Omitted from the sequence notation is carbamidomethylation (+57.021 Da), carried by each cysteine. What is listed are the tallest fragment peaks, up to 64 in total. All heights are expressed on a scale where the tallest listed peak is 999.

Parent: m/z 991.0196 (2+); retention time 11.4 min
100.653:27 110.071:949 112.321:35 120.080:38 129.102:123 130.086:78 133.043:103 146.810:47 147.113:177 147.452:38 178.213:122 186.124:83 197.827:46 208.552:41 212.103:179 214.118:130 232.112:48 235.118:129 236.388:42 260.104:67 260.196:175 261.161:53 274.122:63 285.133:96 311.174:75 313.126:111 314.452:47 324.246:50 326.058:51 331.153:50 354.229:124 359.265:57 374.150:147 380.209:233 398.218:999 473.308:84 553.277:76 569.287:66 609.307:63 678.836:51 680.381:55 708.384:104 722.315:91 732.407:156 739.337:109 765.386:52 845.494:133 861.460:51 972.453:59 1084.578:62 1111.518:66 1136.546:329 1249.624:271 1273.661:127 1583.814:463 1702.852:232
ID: IFHPNVGANGEICVNVLK
Match confidence: 99%
Other candidates: n/a
Molecular formula: C88H141N25O25S
Mass error: -0.2 ppm
Share of listed intensity explained: 78%
Backbone bonds with an ion: 10 of 17
Order taken from the database: I1-F2, P4-N5, G7-E11, C13-V14
Peak assignments:
110.071,immonium H
120.080,immonium F
129.102,y1-H2O
130.086,y1-NH3
133.043,immonium C(cam)
147.113,y1
186.124,internal NV-CO
212.103,internal PN
214.118,internal NV
232.112,internal CV-CO
235.118,internal HP
260.104,internal CV
260.196,y2
261.161,b2
274.122,internal IC
285.133,internal FH
359.265,y3
374.150,internal CVN
380.209,b3-H2O
398.218,b3
473.308,y4
609.307,b5
708.384,b6
732.407,y6
845.494,y7
1136.546,b11
1249.624,b12
1273.661,y12
1583.814,y15
1702.852,y16-H2O

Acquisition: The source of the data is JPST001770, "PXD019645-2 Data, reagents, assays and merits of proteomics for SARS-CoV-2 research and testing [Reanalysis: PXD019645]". Proteins were proteolysed with trypsin. Data were collected on Orbitrap Fusion Lumos.